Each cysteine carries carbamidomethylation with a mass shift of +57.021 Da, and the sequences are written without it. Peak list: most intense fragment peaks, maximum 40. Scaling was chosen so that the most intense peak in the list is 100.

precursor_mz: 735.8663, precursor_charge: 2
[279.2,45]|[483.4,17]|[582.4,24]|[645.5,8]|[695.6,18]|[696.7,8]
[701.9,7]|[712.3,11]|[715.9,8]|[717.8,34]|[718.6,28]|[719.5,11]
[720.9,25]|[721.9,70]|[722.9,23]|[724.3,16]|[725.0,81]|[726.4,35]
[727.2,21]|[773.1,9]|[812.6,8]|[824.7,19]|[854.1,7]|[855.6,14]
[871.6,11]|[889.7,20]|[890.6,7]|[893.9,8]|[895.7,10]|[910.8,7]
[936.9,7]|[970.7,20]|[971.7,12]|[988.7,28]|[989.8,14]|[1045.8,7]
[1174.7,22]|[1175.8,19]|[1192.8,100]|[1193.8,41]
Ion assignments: 279.2 y2 | 483.4 y4 | 582.4 y5 | 695.6 y6 | 696.7 y6 isotope | 726.4 p-H2O++ | 824.7 y7 | 871.6 b8-H2O | 889.7 b8 | 890.6 b8 isotope | 895.7 y8 | 970.7 b9-H2O | 971.7 b9-H2O isotope | 988.7 b9 | 989.8 b9 isotope | 1045.8 b10 | 1174.7 b11-H2O | 1175.8 b11-H2O isotope | 1192.8 b11 | 1193.8 b11 isotope
Peptide call: TVNFNAEIVGFPY, 0.99
Precursor mass error: -0.7 ppm | Matched intensity: 54% | Backbone bonds with an ion: 7 of 12 | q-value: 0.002 | Observed mass: 1469.718 Da | Residues the ladder does not order: T1-N5, P12-Y13

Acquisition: The sample was prepared from Selaginella moellendorffii. Conditions of this sample: run type: fraction series; material: green tissue; extract: native protein extract, size exclusion chromatography; fraction: SEC fraction 30. Digestion was done with trypsin. The mass spectrometer used for acquisition was Orbitrap Fusion Lumos. Expect fragment mass errors of up to 0.5 m/z.